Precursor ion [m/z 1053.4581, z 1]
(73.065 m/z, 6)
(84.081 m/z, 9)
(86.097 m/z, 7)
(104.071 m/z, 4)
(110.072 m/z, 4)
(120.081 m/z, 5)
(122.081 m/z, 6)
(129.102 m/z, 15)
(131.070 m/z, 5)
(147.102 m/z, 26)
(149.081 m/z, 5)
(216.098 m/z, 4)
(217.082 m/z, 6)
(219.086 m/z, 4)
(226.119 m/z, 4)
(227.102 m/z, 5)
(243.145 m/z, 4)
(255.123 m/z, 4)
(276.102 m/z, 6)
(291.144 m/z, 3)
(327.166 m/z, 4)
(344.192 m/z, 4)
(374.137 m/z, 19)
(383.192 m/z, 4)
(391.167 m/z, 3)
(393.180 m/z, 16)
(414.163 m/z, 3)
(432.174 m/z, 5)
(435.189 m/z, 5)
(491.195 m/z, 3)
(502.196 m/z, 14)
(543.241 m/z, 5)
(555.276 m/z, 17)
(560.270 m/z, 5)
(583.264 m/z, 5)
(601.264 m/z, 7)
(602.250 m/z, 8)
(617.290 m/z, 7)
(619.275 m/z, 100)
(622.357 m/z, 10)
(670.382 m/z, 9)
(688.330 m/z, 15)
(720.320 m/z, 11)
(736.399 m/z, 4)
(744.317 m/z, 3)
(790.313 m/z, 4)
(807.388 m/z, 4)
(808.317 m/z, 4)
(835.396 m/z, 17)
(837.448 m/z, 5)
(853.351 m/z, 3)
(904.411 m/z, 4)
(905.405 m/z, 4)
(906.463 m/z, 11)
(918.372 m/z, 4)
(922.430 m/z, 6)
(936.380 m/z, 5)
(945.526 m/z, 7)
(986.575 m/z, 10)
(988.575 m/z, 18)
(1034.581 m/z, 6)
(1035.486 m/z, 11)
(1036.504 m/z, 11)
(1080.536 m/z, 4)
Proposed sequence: GEFTPEM(+15.99)QV [99%]
Modifications: oxidation on M7 | Molecular formula: C45H68N10O17S | Calculated monoisotopic mass: 1052.4485 Da | Mass error: +2.2 ppm | Bond coverage: 5 of 8 | Precursor neutral mass: 1052.451 Da | Stretches of unproven order: G1-F3, P5-E6
What each peak is: 120.081 = F immonium, 374.137 = internal-PEM(+15.99), 393.180 = y3, 435.189 = b4, 502.196 = internal-PEM(+15.99)Q, 555.276 = y5-CH4SO, 601.264 = y5-H2O, 602.250 = y5-NH3, 619.275 = y5, 720.320 = y6, 744.317 = b7-CH4SO, 790.313 = b7-H2O, 808.317 = b7, 918.372 = b8-H2O, 936.380 = b8

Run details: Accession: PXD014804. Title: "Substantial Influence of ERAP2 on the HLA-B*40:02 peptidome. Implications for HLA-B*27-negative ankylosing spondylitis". The specimen is from Homo sapiens. Experimental condition: strain: HMy2.C1R transfected with HLA-B*40:02; material: B lymphoblastoid cells; extract: HLA class I-bound peptides (W6/32 immunoaffinity, acid elution). Measurement was carried out with no protease digestion. Instrument: Q Exactive; fragmentation: HCD.